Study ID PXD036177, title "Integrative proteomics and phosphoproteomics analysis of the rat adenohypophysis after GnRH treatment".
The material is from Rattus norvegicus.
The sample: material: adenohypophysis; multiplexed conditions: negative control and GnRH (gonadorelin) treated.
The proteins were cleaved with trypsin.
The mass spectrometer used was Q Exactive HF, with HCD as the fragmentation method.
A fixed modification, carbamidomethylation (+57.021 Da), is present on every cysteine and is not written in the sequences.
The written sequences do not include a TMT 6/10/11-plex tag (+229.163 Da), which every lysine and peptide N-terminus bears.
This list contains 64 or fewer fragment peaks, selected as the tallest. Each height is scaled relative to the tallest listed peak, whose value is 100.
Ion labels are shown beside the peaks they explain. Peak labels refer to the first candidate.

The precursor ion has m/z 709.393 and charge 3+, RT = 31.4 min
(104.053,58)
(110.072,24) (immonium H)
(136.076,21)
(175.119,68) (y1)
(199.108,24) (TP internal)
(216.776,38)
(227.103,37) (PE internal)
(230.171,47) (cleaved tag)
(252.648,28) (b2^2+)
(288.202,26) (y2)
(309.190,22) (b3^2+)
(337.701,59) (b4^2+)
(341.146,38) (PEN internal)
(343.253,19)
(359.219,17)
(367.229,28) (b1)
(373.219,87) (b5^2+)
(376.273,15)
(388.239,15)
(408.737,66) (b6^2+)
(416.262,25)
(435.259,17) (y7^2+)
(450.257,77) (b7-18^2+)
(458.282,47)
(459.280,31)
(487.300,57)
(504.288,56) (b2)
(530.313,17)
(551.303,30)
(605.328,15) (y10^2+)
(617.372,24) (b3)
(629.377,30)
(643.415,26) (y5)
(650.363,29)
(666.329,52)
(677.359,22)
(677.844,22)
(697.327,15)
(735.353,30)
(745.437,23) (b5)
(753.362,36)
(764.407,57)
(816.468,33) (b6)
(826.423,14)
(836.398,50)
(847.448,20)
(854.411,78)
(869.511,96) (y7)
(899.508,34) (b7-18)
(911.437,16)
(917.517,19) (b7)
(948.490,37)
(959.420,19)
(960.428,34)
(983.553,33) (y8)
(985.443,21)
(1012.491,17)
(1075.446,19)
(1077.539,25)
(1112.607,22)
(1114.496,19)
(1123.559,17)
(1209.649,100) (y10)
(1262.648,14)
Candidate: HHLGAATPENPEIELLR
Confidence: 99%
Other possibilities: none close
Mods: only the fixed ones
Formula: C91[13C]4H153N26[15N]O28
Share of listed intensity explained: 50%
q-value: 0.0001
From protein: RCG31143 (Mycbp, A6IS38)
Protein's organism: Rattus norvegicus
Measured neutral mass: 2125.157 Da
Probable second peptide in the scan: SAYDSTMETM[+15.9949]NYAQIR (3+, m/z 709.33): 388.239 b2, 416.262 y3, 487.300 y4, 551.303 b3, 650.363 y5, 666.329 b4, 753.362 b5, 764.407 y6, 854.411 b6, 911.437 y7, 1012.491 y8, 1114.496 b8